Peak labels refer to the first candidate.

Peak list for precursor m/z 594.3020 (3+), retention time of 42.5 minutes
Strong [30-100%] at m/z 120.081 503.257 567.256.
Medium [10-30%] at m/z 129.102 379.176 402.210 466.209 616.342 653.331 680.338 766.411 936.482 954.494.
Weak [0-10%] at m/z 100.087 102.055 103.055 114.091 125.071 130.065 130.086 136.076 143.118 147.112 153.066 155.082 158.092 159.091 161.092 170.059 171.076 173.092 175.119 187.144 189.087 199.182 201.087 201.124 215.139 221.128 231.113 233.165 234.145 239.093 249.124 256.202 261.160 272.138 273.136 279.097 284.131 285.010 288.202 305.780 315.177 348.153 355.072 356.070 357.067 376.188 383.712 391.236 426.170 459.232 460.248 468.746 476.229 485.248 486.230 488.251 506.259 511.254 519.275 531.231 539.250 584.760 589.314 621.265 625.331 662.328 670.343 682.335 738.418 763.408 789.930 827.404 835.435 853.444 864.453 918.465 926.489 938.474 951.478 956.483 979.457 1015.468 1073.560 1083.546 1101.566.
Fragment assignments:
y1 +R	175.12
y3 +GM(+15.99)	379.18
y4 +S	466.21
y5 +T	567.26
y5++	284.13
y6 +I	680.34
y7 +F	827.40
b3 +KVY	391.24
b4 +D	506.26
b5 +F	653.33
b6 +L	766.41
b6++	383.71
b7 +S	853.44
b8 +T	954.49
b9 +F	1101.57
y1-NH3	158.09
y2-NH3++	153.07
y3-CH4SO	315.18
y4-CH4SO	402.21
y5-CH4SO	503.26
y6-CH4SO	616.34
y6-H2O	662.33
y7-CH4SO	763.41
y8-CH4SO	864.45
b4-H2O	488.25
b7-H2O	835.44
b8-H2O	936.48
b8-H2O++	468.75
b9-H2O	1083.55
a5	625.33
a6	738.42
a9	1073.56
ST-CO internal	161.09
ST-H2O internal	171.08
IT-CO internal	187.14
ST internal	189.09
LS internal	201.12
IT internal	215.14
TF-CO internal	221.13
TF-H2O internal	231.11
FL-CO internal	233.17
TF internal	249.12
FL internal	261.16
YD internal	279.10
DFL internal	376.19
YDFL internal	539.25
immonium F	120.08
immonium Y	136.08
Candidate: KVYDFLSTFITSGM(+15.99)R, probability 0.99
Modifications: oxidation on M14
Elemental formula: C81H125N19O24S
Monoisotopic mass: 1779.8866 Da
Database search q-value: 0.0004
Organism: Homo sapiens
Measured neutral mass: 1779.884 Da
Residues whose order the peaks leave open: K1-Y3, G13-M14

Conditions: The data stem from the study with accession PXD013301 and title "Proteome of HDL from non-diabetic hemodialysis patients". The sample was obtained from Homo sapiens. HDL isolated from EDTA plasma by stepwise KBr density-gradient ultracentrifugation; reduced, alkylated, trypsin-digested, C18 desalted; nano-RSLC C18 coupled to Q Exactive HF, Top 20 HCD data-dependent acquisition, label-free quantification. Sample conditions: material: HDL from plasma; clinical group: hemodialysis, non-diabetic. The enzyme used for digestion was trypsin.